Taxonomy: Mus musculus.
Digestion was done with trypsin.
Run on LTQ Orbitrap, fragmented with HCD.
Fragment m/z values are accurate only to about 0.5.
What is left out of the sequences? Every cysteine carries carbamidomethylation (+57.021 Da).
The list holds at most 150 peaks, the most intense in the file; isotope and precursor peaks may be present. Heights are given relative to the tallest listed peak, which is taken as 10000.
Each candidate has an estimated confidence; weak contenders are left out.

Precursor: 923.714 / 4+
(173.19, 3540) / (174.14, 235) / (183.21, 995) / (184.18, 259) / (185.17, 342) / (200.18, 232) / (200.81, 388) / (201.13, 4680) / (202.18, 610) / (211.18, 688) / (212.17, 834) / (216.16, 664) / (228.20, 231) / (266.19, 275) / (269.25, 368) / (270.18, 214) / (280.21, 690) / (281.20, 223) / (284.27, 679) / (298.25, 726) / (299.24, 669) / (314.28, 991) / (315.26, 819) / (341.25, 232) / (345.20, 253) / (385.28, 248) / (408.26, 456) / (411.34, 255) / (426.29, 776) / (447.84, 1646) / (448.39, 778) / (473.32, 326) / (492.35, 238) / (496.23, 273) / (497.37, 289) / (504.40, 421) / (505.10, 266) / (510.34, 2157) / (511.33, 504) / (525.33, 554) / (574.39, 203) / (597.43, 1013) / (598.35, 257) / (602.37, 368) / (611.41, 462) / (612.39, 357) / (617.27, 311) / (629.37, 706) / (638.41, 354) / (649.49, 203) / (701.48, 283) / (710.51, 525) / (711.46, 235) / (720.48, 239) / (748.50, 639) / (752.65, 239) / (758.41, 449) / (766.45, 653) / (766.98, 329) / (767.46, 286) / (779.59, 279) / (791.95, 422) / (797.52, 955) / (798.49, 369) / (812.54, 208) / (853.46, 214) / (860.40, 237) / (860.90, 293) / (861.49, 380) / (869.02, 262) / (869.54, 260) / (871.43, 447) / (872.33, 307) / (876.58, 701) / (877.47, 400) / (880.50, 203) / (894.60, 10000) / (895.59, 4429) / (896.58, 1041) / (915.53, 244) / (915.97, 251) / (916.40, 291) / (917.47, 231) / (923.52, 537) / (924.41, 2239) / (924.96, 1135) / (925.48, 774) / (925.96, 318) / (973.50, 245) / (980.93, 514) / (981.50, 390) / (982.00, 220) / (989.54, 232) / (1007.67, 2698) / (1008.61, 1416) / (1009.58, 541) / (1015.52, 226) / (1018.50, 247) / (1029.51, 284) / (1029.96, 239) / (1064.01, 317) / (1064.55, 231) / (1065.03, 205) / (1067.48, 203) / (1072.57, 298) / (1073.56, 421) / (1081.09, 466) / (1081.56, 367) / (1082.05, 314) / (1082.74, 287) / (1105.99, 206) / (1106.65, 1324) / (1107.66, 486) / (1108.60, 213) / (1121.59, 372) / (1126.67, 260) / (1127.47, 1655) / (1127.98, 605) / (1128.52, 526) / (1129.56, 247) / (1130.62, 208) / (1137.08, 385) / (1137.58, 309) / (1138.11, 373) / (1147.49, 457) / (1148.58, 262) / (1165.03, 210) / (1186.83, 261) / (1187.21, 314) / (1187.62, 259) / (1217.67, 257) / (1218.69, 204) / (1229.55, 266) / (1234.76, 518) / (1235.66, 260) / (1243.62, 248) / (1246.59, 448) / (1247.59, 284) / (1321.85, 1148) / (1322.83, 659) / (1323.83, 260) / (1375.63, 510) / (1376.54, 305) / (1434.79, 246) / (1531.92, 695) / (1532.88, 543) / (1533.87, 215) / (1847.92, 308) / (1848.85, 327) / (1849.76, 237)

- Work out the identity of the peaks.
  y2 +HK 284.27; y4 +PE 510.34; y5 +S 597.43; y6 +L 710.51; y7 +S 797.52; y8 +P 894.60; y8^2 447.84; y9 +L 1007.67; y10 +V 1106.65; y11 +Q 1234.76; y12 +S 1321.85; b2 +SL 201.13; b3 +L 314.28; b4 +P 411.34; b5 +N 525.33; b19^2 1081.09; y4-18 492.35; y8-18 876.58; b2-18 183.21; a2 173.19; y4 iso1 511.33; y5 iso1 598.35; y6 iso1 711.46; y7 iso1 798.49; y8-18 iso1 877.47; y8 iso1 895.59; y9 iso1 1008.61; y11 iso1 1235.66; y12 iso1 1322.83

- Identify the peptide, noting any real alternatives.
  SLLPNSSQDELM[+15.9949]EVEKSEQPLSQVLPSLSPEHK (prob. 0.99)

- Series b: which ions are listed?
  b2, b3, b4, b5 and b19.

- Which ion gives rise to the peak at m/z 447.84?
  The peak at m/z 447.84 belongs to y8^2, i.e. the last 8 residues (PSLSPEHK), charge 2+.

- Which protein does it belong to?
  Serine/arginine repetitive matrix protein 2 (Srrm2, Q8BTI8), residues 1188 to 1220.